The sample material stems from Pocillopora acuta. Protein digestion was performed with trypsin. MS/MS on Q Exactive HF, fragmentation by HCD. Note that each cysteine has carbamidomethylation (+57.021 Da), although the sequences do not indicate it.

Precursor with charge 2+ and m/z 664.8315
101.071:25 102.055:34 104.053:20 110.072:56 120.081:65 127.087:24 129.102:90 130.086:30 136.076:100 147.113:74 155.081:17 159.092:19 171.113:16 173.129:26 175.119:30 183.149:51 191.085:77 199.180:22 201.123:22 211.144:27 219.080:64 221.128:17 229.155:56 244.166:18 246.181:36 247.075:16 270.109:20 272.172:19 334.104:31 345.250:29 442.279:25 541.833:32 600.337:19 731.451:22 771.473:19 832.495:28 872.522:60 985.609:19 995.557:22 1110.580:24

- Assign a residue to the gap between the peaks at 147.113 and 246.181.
  With a residue mass of 99.068, valine (V) matches the gap of 99.068.

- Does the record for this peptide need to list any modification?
  Yes, it has oxidation on M1.

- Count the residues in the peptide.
  The peptide has 11 residues.

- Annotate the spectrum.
  147.113 y1 +K
246.181 y2 +V
345.250 y3 +V
731.451 y6 +SWI
832.495 y7 +T
995.557 y8 +Y
1110.580 y9 +D
219.080 b2 +M(+15.99)A
334.104 b3 +D
129.102 y1-H2O
130.086 y1-NH3
229.155 y2-NH3
155.081 b2-CH4SO
270.109 b3-CH4SO
191.085 a2
104.053 imm M
136.076 imm Y
159.092 imm W

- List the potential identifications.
  M(+15.99)ADYTSWIVVK
How sure: secure

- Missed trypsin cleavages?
  No, none.

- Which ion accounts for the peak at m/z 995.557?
  m/z: 995.557 | Ion: y8 | Description: the last 8 residues (YTSWIVVK), charge 1+

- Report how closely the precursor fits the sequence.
  Error in ppm: +0.2 (calculated m/z 664.8314).